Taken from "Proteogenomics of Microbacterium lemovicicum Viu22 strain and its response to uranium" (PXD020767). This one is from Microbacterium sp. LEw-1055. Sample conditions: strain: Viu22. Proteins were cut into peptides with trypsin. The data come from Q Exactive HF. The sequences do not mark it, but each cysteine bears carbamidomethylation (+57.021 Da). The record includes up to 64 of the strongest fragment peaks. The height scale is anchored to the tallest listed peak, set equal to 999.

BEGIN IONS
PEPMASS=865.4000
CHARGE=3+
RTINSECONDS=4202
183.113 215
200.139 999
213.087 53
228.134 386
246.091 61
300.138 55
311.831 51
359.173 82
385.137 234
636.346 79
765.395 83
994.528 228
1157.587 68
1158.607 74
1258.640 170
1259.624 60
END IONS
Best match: NLMNSTPDGDYQTYKTESGAFVR
Confidence: 90%
Mods: none | Theoretical neutral mass: 2593.1755 Da | Mass error: +1.0 ppm | Cleavages seen: 7 of 22 | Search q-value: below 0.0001 | Observed mass: 2593.178 Da | Residues whose order the peaks leave open: N1-L2, N4-Q12, K15-T16, S18-R23
What each peak is: 636.346: y6, 765.395: y7, 994.528: y9, 1157.587: y10, 1258.640: y11, 228.134: b2, 359.173: b3, 200.139: a2, 213.087: internal PD, 246.091: internal MN, 385.137: internal PDGD